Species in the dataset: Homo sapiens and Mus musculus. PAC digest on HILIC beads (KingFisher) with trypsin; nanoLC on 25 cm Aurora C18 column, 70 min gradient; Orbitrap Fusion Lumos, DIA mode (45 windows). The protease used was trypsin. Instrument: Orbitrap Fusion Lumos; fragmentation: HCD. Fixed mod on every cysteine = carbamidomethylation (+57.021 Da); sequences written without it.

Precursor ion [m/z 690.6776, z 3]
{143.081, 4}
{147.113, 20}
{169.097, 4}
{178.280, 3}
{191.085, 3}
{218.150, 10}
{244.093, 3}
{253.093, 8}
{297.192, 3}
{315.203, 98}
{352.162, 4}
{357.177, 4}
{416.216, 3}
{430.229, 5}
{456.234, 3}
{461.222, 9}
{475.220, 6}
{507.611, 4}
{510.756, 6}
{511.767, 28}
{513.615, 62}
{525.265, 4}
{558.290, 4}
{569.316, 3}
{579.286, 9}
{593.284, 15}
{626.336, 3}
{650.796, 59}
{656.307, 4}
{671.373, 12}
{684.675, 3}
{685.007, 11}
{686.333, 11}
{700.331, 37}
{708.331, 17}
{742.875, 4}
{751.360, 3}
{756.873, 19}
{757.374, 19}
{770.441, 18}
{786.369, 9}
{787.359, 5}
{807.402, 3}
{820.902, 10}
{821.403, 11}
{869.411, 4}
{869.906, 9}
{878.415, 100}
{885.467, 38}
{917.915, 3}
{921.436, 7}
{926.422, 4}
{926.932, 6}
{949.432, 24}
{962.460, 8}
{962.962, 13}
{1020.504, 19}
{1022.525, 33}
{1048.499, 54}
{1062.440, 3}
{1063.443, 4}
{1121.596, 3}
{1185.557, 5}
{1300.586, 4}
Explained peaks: 878.415: b15++ | 315.203: y3 | 650.796: b11++ | 1048.499: b9 | 885.467: y8 | 700.331: b12++ | 1022.525: y9 | 511.767: y9++ | 949.432: b8 | 147.113: y1 | 1020.504: a9 | 757.374: b13++ iso1 | 756.873: b13++ | 770.441: y7 | 593.284: b10++ | 962.962: b17++ iso1 | 671.373: y6 | 821.403: b14++ iso1 | 685.007: precursor-NH3+++ | 218.150: y2 | 820.902: b14++ | 869.906: b15-NH3++ | 786.369: b7 | 253.093: int HD | 962.460: b17++ | 921.436: a8 | 475.220: b8++ | 430.229: y4 | 1185.557: b10 | 869.411: b15-H2O++ | 169.097: int PA | 558.290: y5 | 352.162: int VHD | 1300.586: b11 | 357.177: int IQD | 456.234: b4 | 297.192: y3-H2O | 751.360: y13++ | 244.093: int QD | 569.316: b5 | 626.336: b6 | 1121.596: y10 | 684.675: precursor-H2O+++
First choice: GNQRIGCYVHDVIQDPAK (99%)
Modified residues: only the fixed ones | Calculated monoisotopic mass: 2069.0113 Da | Error: -0.1 ppm | Explained intensity: 82% | Cleavages seen: 14 of 17 | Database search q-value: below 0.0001 | Source protein: Tyrosine-protein phosphatase non-receptor type 13 (PTPN13, Q12923) | Organism: Homo sapiens | Observed mass: 2069.011 Da